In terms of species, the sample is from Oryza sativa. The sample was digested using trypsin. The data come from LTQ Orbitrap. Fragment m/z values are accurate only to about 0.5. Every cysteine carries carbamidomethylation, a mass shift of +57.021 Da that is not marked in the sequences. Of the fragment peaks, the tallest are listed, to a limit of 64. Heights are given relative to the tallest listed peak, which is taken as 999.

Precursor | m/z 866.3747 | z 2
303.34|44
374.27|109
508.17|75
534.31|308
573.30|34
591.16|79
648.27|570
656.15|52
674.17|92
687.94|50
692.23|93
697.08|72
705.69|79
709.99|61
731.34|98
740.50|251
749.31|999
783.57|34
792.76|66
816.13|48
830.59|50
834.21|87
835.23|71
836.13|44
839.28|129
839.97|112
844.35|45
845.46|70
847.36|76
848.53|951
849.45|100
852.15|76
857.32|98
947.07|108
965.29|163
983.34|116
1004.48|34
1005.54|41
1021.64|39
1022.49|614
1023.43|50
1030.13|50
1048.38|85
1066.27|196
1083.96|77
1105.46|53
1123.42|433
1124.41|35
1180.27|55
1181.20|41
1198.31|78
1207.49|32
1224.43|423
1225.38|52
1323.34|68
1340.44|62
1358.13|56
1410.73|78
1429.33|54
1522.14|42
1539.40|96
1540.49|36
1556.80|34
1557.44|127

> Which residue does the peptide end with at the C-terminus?
R = arginine.

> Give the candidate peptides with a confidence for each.
FSSGETTCLTNCAQR
Confidence: very high, 99%
Alternative assignments: none

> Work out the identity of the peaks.
303.34 is y2+; 374.27 is y3+; 508.17 is b5+; 534.31 is y4+; 591.16 is b6-H2O+; 648.27 is y5+; 692.23 is b7-H2O+; 731.34 is y6-H2O+; 740.50 is y13-H2O++; 749.31 is y6+; 792.76 is y14++; 844.35 is y7-H2O+; 845.46 is y7-NH3+; 852.15 is b8-H2O+; 857.32 is p-H2O++; 965.29 is b9-H2O+; 983.34 is b9+; 1004.48 is y8-H2O+; 1005.54 is y8-NH3+; 1022.49 is y8+; 1023.43 is y8+ isotope; 1066.27 is b10-H2O+; 1105.46 is y9-H2O+; 1123.42 is y9+; 1124.41 is y9+ isotope; 1198.31 is b11+; 1207.49 is y10-NH3+; 1224.43 is y10+; 1225.38 is y10+ isotope; 1340.44 is b12-H2O+; 1410.73 is y12+; 1557.44 is b14+